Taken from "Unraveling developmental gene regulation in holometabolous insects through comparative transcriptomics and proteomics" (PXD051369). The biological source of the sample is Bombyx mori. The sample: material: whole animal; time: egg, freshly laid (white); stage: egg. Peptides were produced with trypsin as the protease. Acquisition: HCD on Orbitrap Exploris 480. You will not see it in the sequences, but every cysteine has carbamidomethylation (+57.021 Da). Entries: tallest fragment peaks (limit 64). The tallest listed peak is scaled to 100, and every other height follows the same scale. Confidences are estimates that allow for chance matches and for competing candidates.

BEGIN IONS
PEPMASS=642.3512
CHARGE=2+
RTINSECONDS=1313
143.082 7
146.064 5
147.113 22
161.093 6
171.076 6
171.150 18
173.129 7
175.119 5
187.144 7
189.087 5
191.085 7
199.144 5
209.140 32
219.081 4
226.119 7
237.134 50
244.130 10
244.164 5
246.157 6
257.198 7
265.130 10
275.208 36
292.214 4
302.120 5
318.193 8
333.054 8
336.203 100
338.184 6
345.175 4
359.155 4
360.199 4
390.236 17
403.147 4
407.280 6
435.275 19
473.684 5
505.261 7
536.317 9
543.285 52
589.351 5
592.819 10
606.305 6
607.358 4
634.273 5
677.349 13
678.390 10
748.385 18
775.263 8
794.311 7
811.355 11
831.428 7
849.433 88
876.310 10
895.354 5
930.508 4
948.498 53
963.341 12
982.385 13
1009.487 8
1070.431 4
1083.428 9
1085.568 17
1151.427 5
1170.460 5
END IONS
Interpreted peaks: y1 at 147.11 | y2 at 275.21 | y3 at 390.24 | y4 at 505.26 | y5 at 606.31 | y6 at 677.35 | y7 at 748.39 | y8 at 849.43 | y9 at 948.50 | y10 at 1085.57 | y10^2+ at 543.29 | y11^2+ at 592.82 | b2 at 199.14 | b3 at 336.20 | b4 at 435.28 | b5 at 536.32 | b6 at 607.36 | b7 at 678.39 | b10 at 1009.49 | y2-H2O at 257.20 | y8-H2O at 831.43 | b3-H2O at 318.19 | b6-H2O at 589.35 | a2 at 171.15 | a4 at 407.28 | internal AA at 143.08 | internal VH-CO at 209.14 | internal VH at 237.13 | internal DK at 244.13 | internal HVT at 338.18 | internal TAAT at 345.18 | internal DDK at 359.16 | internal ATDD at 403.15
Top candidate: VVHVTAATDDKK (firm)
Molecular formula: C55H94N16O19; Explained intensity: 76%; Bonds covered: 11 of 11; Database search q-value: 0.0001; From protein: Transcription factor BTF3 (101747148, A0A8R2C9N9); Position in protein: 27-38; Observed mass: 1282.688 Da